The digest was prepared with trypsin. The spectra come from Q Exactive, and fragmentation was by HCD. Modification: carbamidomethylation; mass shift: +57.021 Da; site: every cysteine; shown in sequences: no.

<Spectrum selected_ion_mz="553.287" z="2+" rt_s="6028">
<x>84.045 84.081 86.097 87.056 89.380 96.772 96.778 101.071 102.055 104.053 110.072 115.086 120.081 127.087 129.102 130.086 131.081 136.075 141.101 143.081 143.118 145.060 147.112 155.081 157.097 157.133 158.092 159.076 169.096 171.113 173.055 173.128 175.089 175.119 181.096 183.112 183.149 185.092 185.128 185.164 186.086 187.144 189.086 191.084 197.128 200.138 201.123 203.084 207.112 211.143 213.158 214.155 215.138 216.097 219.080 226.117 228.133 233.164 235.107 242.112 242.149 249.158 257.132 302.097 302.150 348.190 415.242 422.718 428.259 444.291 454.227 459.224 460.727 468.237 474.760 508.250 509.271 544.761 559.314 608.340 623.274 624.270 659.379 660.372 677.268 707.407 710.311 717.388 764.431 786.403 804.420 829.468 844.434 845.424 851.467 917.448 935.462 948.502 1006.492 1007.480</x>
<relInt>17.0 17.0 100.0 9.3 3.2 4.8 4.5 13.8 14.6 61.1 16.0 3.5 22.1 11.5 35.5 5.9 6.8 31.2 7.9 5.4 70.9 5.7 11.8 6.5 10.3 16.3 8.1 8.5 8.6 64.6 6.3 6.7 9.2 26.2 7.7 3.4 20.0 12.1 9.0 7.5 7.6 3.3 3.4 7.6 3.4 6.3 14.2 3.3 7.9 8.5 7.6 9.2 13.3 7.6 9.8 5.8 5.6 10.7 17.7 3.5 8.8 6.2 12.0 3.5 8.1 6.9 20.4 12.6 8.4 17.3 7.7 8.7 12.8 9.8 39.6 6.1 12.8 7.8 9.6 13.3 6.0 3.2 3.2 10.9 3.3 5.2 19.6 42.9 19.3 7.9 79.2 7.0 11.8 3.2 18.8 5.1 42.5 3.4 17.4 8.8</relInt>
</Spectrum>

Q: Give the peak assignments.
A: y1 +R at 175.119 | y4 +GLV at 444.291 | y5 +D at 559.314 | y6 +T at 660.372 | y7 +G at 717.388 | y8 +S at 804.420 | y9 +M at 935.462 | y9++ at 468.237 | y10 +A at 1006.492 | b2 +VA at 171.113 | b3 +M at 302.150 | y1-NH3 at 158.092 | y8-H2O at 786.403 | y9-H2O at 917.448 | y9-H2O++ at 459.224 | a2 at 143.118 | internal GT-CO at 131.081 | internal SG at 145.060 | internal GT at 159.076 | internal DG at 173.055 | internal AM-CO at 175.089 | internal LV-CO at 185.164 | internal MS-CO at 191.084 | internal AM at 203.084 | internal LV at 213.158 | internal MS at 219.080 | Imm-L/I at 86.097 | Imm-M at 104.053

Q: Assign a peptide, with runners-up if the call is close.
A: VAMSGTDGLVR 0.99